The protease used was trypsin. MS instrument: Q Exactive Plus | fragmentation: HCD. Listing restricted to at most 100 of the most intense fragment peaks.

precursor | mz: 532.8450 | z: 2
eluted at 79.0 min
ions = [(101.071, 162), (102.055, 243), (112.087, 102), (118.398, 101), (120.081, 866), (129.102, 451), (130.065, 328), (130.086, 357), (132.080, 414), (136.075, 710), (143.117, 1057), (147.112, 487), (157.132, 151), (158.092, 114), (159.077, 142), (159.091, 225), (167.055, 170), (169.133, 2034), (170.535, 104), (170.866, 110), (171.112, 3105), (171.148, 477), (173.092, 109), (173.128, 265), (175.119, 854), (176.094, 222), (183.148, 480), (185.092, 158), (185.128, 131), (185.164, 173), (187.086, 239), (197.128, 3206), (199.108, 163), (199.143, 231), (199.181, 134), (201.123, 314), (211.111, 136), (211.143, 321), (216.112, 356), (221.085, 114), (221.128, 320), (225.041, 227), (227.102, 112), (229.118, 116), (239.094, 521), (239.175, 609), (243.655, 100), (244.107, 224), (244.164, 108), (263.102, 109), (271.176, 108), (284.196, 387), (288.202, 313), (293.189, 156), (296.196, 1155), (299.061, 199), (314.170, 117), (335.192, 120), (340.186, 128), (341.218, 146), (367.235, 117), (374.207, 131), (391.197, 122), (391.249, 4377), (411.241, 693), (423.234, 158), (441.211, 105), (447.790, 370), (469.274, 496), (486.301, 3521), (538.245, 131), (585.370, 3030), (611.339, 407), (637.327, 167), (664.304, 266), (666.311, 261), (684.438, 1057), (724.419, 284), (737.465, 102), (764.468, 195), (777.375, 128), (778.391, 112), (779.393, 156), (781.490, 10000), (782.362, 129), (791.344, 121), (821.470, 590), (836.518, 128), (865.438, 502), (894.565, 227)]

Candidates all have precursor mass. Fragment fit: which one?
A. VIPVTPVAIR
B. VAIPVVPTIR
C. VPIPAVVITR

B fits best. How many b and y ions does each candidate match? 2 for A, 12 for B and 2 for C.

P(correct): 99%
Fragment assignments: 112.09 is Imm-R-NH3, 143.12 is a2, 157.13 is AI-CO internal, 158.09 is y1-NH3, 169.13 is PV-CO internal, 171.11 is b2, 171.15 is VV-CO internal, 175.12 is y1, 183.15 is IP-CO internal, 185.13 is AI internal, 197.13 is PV internal, 199.11 is PT internal, 199.14 is VV internal, 211.14 is IP internal, 271.18 is y2-NH3, 284.20 is b3, 288.20 is y2, 293.19 is y5^2, 296.20 is PVV internal, 391.25 is y7^2, 447.79 is y8^2, 469.27 is y4-NH3, 486.30 is y4, 585.37 is y5, 684.44 is y6, 764.47 is y7-NH3, 781.49 is y7, 894.57 is y8